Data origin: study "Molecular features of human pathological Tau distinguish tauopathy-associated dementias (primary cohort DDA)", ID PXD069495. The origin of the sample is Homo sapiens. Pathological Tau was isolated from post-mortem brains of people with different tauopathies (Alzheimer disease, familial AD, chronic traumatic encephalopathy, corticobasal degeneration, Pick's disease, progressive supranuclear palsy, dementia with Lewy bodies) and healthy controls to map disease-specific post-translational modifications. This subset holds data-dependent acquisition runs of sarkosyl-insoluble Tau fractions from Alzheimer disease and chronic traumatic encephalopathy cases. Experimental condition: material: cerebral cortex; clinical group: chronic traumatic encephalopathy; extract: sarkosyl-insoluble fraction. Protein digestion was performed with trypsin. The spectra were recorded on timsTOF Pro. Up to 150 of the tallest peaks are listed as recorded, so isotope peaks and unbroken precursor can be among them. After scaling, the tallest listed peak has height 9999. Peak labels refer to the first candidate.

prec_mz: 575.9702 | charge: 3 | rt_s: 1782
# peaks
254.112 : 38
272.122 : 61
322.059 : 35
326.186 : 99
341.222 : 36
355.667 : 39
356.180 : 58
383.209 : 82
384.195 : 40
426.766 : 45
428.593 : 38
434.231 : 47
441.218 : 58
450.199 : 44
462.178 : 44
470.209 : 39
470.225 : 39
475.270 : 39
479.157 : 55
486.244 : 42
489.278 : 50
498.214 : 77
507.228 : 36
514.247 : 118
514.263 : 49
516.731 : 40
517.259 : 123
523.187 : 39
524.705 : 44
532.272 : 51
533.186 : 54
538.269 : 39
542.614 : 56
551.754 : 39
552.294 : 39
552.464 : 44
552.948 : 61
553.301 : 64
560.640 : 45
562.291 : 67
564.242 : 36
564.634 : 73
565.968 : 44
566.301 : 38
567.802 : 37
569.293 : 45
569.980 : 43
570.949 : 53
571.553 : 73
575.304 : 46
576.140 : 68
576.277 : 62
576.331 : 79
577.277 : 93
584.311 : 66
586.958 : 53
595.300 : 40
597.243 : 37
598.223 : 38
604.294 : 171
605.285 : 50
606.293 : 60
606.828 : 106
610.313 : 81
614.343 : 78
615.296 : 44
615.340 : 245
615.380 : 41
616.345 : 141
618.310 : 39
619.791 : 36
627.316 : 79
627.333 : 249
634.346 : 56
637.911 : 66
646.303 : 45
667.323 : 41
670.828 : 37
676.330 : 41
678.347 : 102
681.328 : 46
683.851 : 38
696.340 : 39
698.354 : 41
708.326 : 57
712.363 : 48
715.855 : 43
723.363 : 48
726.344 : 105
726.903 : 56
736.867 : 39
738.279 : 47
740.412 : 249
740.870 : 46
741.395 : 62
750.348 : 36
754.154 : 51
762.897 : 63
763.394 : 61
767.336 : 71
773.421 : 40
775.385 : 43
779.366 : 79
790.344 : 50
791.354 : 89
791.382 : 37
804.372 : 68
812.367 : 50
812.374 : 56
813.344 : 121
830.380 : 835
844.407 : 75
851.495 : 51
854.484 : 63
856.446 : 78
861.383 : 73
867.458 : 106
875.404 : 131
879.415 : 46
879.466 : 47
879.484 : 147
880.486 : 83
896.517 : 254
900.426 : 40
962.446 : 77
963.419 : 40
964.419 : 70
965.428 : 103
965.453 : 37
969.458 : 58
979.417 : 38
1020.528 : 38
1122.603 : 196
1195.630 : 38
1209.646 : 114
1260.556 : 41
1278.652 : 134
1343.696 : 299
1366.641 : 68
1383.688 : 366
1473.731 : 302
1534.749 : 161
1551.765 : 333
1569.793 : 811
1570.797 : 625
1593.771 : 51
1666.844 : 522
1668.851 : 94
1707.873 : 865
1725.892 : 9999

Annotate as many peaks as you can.
y(4): 517.259
y(5): 604.294
y(7): 830.380
y(10)^2+: 606.828
y(11): 1343.696
y(12)^2+: 736.867
y(13): 1569.793
b(3): 383.209
b(4): 514.247
b(5): 627.333
b(6): 740.412
b(7): 896.517
b(9): 1122.603
b(10): 1209.646
b(11): 1383.688
b(12)^2+: 740.870
b(13): 1551.765
y(3)-NH3: 326.186
y(7)-H2O: 812.374
y(7)-NH3: 813.344
y(8)-NH3: 969.458
y(10)-NH3: 1195.630
b(5)-NH3: 610.313
b(7)-NH3: 879.484
b(9)-NH3^2+: 553.301
b(11)-NH3: 1366.641
b(13)-NH3: 1534.749
precursor: 1725.892
PEMLL internal: 584.311
b(7)-NH3 M+1: 880.486
y(13) M+1: 1570.797

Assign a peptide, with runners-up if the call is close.
RPEMLLRPESC(pam)PAR - 99%

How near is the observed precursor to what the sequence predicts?
Referenced to the computed m/z of 575.9678, the error is +4.2 ppm.

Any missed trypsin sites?
Missed sites: 0.